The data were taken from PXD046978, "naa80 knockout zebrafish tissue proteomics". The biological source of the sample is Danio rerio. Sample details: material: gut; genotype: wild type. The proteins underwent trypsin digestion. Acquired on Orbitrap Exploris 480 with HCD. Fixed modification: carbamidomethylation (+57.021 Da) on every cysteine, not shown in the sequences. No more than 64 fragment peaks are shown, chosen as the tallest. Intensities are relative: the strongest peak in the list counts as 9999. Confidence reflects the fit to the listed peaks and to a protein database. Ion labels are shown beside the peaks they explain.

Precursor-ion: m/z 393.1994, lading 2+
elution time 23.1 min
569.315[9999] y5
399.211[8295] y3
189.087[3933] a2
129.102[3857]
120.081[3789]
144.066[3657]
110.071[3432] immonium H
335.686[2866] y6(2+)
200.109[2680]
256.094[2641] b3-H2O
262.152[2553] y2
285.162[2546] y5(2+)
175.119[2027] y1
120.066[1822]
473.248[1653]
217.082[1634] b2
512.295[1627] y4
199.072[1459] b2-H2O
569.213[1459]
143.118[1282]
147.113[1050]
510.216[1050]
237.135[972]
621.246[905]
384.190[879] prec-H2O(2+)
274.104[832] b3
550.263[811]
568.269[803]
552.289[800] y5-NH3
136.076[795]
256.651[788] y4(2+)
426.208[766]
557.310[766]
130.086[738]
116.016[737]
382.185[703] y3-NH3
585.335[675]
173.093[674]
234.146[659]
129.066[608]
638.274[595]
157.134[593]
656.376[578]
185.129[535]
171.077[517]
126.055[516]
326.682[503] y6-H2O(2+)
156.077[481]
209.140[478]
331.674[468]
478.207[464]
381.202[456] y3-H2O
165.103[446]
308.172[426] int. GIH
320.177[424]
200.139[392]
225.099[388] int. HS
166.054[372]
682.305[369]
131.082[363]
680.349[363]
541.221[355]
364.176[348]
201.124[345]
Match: DTGIHSR 50%; else DTGLHSR 50%
Leucine and isoleucine cannot be told apart here.
Neutral mass: 784.384 Da